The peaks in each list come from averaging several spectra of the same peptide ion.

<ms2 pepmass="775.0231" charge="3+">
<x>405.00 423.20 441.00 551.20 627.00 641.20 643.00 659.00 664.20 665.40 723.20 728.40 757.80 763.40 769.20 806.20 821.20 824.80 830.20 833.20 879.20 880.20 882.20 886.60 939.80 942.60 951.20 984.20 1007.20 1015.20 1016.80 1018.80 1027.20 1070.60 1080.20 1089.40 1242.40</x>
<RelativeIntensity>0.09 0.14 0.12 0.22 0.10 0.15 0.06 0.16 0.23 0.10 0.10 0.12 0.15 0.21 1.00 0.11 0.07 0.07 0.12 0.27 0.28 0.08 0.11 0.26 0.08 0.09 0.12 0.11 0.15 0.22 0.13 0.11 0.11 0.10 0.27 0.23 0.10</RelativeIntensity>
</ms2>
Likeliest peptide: EAASSNVFSM(+15.99)FEQSQIQEFK (confidence 90%)
Chemical formula: C101H151N25O36S
Matched intensity: 64%
Bonds covered: 10 of 19
Residues the ladder does not order: E1-S5, S9-E12, S14-Q15, F19-K20
Assignments: 405.00: y3-H2O, 423.20: y3, 551.20: y4, 641.20: b7-H2O, 659.00: b7 or b12 2+, 664.20: y5, 723.20: b13 2+, 769.20: precursor-H2O 3+, 806.20: b8, 821.20: b15-H2O 2+, 830.20: b15 2+, 833.20: y13 2+, 879.20: y7, 880.20: y7 M+1, 882.20: y14 2+, 886.60: b16 2+, 939.80: y15 2+, 951.20: b17 2+, 1007.20: y8, 1015.20: b18 2+

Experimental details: Sample species: Danio rerio. Fragmentation method: CID. MS2 resolution: low (0.5 m/z tolerance).